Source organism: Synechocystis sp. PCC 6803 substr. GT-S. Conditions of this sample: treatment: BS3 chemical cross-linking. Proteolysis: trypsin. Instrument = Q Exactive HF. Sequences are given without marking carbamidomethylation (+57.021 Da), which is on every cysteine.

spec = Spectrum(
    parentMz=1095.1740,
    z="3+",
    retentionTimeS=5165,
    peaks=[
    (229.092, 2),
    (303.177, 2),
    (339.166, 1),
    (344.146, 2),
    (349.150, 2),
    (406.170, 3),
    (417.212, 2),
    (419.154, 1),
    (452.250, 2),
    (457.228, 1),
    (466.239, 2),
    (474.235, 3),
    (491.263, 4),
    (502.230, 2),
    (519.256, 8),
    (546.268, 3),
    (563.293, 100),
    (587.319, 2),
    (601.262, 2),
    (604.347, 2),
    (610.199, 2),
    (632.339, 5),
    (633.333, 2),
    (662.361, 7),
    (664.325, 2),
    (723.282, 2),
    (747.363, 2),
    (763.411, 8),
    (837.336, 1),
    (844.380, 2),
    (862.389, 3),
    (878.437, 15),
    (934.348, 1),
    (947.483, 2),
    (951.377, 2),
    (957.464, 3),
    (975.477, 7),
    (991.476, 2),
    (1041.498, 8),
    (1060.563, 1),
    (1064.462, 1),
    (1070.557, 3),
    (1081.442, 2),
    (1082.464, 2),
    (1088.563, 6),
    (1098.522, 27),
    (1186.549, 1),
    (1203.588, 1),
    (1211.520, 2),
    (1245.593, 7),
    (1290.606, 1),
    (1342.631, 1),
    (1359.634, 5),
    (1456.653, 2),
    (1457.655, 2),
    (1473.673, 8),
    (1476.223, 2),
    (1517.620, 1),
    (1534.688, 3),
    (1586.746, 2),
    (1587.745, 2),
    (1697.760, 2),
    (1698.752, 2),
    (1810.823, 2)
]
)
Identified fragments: 303.18 [y2+], 466.24 [y3+], 563.29 [y4+], 662.36 [y5+], 763.41 [y6+], 878.44 [y7+], 1041.50 [y8+], 1098.52 [y9+], 1245.59 [y10+], 1359.63 [y11+], 1473.67 [y12+], 1586.75 [y13+], 349.15 [b3+], 406.17 [b4+], 519.26 [b5+], 632.34 [b6+], 747.36 [b7+], 862.39 [b8+], 975.48 [b9+], 1088.56 [b10+], 1203.59 [b11+], 1290.61 [b12+], 1534.69 [b14+], 1697.76 [b15+], 1810.82 [b16+], 546.27 [y4-NH3+], 1456.65 [y12-NH3+], 502.23 [b5-NH3+], 844.38 [b8-H2O+], 957.46 [b9-H2O+], 1070.56 [b10-H2O+], 1186.55 [b11-NH3+], 491.26 [a5+], 604.35 [a6+], 947.48 [a9+], 1060.56 [a10+], 229.09 [int. NN], 344.15 [int. IDD], 457.23 [int. LIDD], 1457.66 [y12-NH3+ M+1], 1587.75 [y13+ M+1], 1698.75 [b15+ M+1]
Leading candidate: GYQGLIDDLLN(deam)SDEYLNNFGYDTVPYQR (prob. 98%)
Cleavages seen: 23 of 27
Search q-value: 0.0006
Source protein: Phycobilisome rod-core linker polypeptide CpcG (cpcG, P73093)
Protein's organism: Synechocystis sp.
Measured neutral mass: 3282.500 Da